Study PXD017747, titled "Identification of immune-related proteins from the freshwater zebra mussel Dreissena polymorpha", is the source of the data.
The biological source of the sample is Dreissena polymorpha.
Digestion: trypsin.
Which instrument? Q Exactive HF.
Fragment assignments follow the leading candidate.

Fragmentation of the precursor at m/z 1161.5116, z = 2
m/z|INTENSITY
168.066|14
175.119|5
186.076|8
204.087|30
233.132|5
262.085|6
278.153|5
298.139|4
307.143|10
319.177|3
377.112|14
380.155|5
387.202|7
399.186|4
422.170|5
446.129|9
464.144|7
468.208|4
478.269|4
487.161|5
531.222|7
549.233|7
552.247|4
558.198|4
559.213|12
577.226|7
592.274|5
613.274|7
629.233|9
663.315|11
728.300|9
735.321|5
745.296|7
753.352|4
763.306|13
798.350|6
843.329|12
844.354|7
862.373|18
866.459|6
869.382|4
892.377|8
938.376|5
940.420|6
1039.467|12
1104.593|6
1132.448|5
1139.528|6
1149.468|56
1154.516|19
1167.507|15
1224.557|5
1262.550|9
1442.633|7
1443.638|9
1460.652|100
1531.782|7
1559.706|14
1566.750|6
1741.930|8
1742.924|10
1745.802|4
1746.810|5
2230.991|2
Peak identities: 262.085 is b2; 307.143 is y2; 377.112 is b3; 387.202 is int SLW; 422.170 is y3; 446.129 is b4-H2O; 464.144 is b4; 487.161 is int PNC(+57.02)D; 549.233 is a5; 558.198 is int PNC(+57.02)DA; 559.213 is b5-H2O; 577.226 is b5; 592.274 is y5; 629.233 is int PNC(+57.02)DAA; 663.315 is y6; 745.296 is b6-H2O; 763.306 is b6; 844.354 is b7-H2O; 862.373 is b7; 938.376 is y8; 1132.448 is y10-NH3; 1149.468 is y10; 1262.550 is y11; 1442.633 is y13-H2O; 1443.638 is y13-NH3; 1460.652 is y13; 1559.706 is y14; 1745.802 is y15; 1746.810 is y15 isotope
Plausible peptides:
1. C(+57.02)TDSLWVPTLPNC(+57.02)DAAVDC(+57.02)K [0.99]
Modified residues: carbamidomethylation on C1, carbamidomethylation on C13 and carbamidomethylation on C19
Mass error: -1.7 ppm
Cleavages seen: 13 of 19
Neutral mass: 2321.009 Da